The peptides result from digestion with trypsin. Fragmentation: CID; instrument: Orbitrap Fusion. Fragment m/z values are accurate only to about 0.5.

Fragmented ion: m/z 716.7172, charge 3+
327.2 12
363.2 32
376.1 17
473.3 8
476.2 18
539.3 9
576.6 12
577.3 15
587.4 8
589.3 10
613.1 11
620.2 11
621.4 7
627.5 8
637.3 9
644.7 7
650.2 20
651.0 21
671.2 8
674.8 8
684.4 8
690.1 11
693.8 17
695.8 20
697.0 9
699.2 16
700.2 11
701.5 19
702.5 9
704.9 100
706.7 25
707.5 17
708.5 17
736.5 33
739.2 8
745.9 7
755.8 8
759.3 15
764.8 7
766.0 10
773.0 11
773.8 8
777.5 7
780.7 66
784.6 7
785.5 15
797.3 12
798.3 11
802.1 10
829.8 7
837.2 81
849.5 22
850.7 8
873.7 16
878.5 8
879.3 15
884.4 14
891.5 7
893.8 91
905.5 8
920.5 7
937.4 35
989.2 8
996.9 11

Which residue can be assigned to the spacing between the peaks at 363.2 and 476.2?
The gap comes to 113.0. The residue that fits is leucine or isoleucine (L/I), residue mass 113.1.

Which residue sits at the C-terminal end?
Arginine, symbol R.

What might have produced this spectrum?
* [+229.1629]-FNEPGSQYFIFLLSTR, 99%

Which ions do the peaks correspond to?
363.2: y3, 473.3: b2-18, 476.2: y4, 589.3: y5, 620.2: b3, 644.7: y10^2, 736.5: y6, 764.8: y13^2, 780.7: b11^2, 837.2: b12^2, 849.5: y7, 850.7: y7 13C, 893.8: b13^2, 937.4: b14^2

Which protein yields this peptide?
SWI/SNF-related matrix-associated actin-dependent regulator of chromatin subfamily A member 2 (SMARCA2, P51531), residues 1112 to 1127.

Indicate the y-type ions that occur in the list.
y3, y4, y5, y6, y7, y10 and y13.

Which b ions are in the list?
b3, b11, b12, b13 and b14.

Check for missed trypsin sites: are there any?
None were missed.